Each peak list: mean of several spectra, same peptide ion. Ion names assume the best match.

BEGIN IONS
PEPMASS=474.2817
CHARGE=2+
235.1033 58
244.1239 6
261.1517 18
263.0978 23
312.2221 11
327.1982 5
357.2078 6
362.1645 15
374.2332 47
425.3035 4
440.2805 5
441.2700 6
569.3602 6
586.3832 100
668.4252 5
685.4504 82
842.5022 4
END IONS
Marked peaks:
y5: 586.3832
y6: 685.4504
a2: 235.1033
y3: 374.2332
b2: 263.0978
y2: 261.1517
b3: 362.1645
int. VLV: 312.2221
y3-NH3: 357.2078
y2-NH3: 244.1239
y5-NH3: 569.3602
y6-NH3: 668.4252
int. LVLN: 440.2805
int. VLN: 327.1982
int. VLVL: 425.3035
Call: DFVLVLNK 0.99
Modified residues: none
Formula: C45H74N10O12
Intensity explained: 98%
From protein: Caffeoyl-CoA O-methyltransferase 1 (CCOAOMT1, Q9XGD6)
Residues the ladder does not order: D1-F2, L4-V5, N7-K8

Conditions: Sample origin: Zea mays. Fragmentation | CID.